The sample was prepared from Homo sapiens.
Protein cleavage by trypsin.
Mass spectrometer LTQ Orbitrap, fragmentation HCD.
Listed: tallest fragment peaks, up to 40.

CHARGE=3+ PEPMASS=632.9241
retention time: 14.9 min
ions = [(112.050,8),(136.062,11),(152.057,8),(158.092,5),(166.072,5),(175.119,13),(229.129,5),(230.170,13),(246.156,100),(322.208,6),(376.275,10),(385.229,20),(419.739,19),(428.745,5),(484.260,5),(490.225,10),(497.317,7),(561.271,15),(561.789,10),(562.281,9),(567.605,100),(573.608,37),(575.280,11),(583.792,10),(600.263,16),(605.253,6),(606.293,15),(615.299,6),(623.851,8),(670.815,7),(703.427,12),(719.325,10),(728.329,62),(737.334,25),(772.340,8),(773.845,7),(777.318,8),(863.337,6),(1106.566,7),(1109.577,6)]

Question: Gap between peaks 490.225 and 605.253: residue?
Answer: The gap equals 115.028 and corresponds to aspartate (D), which has a residue mass of 115.027.

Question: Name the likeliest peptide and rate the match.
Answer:
#1 [TMT6plex]-ASVRGS[Phospho]S[Phospho]EEDEDAR (prob. 90%)
#2 [TMT6plex]-AS[Phospho]VRGSS[Phospho]EEDEDAR (prob. 5%)
Localization is not certain.

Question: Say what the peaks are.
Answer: 175.12 [y(1)]; 246.16 [y(2)]; 490.23 [y(4)]; 605.25 [y(5)]; 863.34 [y(7)]; 322.21 [b(4)++]; 158.09 [y(1)-NH3]; 229.13 [y(2)-NH3]; 385.23 [b(6)-H3PO4++]; 777.32 [b(12)-H3PO4++]; 600.26 [parent-H3PO4+++]; 230.17 [tag ion]

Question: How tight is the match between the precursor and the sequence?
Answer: Calculated m/z: 632.9240; error: +0.1 ppm.